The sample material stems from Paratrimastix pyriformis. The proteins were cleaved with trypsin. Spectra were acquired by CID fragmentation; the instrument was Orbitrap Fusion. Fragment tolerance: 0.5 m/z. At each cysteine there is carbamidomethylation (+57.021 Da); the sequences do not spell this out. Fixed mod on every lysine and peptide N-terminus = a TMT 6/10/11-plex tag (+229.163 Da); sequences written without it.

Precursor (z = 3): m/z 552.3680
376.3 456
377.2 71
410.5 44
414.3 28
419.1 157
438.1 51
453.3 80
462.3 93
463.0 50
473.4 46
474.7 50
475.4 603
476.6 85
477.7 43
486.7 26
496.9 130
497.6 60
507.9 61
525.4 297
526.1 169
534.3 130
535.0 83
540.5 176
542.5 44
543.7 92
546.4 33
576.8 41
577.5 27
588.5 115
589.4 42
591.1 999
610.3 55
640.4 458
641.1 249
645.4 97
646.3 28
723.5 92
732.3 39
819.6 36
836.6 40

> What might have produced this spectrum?
ALPVIISSGIVK
P(correct): 99%

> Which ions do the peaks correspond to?
376.3: y1 | 475.4: y2 | 588.5: y3 | 645.4: y4 | 819.6: y6 | 414.3: b2 | 723.5: b5 | 836.6: b6 | 419.1: b6^2 | 462.3: b7^2 | 534.3: b9^2 | 591.1: b10^2 | 640.4: b11^2 | 496.9: b8-H2O^2 | 525.4: b9-H2O^2 | 377.2: y1 M+1 | 589.4: y3 M+1 | 646.3: y4 M+1

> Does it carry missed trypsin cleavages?
The peptide contains none.

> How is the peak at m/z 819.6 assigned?
m/z 819.6 is labelled y6, which refers to the last 6 residues (SSGIVK), charge 1+.

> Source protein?
HECT E3 ubiquitin ligase (PAPYR_1323, A0ABQ8UTH5), residues 2565 to 2576.

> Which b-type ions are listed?
b2, b5, b6, b7, b9, b10 and b11.